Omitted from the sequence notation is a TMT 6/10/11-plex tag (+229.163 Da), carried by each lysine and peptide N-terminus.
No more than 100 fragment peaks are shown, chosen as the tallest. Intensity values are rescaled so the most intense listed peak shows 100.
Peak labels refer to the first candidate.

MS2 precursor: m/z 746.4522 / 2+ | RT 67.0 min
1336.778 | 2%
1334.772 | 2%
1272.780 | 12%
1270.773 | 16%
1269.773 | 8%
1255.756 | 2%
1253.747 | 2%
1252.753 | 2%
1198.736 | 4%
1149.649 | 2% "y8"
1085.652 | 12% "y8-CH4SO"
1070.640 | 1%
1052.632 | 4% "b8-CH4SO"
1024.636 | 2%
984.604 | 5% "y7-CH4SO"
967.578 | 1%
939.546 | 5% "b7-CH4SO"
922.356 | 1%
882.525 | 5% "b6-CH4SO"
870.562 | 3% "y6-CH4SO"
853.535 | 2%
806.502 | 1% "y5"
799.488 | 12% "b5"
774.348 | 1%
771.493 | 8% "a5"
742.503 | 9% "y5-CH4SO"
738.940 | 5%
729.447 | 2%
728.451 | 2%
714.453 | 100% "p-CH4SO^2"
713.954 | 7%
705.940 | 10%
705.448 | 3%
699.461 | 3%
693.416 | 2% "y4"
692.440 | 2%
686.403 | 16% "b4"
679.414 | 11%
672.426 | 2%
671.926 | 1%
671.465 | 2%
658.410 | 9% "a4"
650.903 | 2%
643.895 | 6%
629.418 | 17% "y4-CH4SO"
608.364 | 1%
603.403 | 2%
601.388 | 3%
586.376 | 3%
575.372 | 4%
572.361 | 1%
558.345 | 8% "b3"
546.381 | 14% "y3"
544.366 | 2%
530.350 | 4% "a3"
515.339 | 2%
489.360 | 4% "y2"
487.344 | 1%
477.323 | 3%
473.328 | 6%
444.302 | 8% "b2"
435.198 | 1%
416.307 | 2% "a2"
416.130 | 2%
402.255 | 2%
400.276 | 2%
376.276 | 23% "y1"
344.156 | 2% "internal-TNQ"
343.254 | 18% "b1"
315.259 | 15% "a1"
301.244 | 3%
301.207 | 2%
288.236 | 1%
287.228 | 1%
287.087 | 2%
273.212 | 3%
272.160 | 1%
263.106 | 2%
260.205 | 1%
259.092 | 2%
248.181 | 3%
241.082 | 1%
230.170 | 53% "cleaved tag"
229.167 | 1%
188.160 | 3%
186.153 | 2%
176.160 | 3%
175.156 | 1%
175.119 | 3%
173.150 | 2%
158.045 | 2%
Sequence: ITNQLM[Oxidation]GLK
Probability correct: 0.99
PTMs: oxidation on M6
Molecular formula: C60[13C]8H120N14[15N]2O18S
Theoretical neutral mass: 1490.8896 Da
Matched intensity: 65%
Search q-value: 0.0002
Measured neutral mass: 1490.890 Da
Order not shown by the fragments: none

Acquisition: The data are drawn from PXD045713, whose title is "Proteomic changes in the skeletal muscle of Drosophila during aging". The origin of the sample is Drosophila melanogaster. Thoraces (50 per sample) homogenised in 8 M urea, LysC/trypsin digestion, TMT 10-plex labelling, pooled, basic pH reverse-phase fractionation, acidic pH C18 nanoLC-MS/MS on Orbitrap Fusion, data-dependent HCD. Recorded for this sample: run type: fraction series; strain: w1118; material: thorax (skeletal muscle), male; mixed conditions: age 1 week and 8 weeks; fraction: 14. The digestion used trypsin. MS instrument: Orbitrap Fusion | fragmentation: HCD.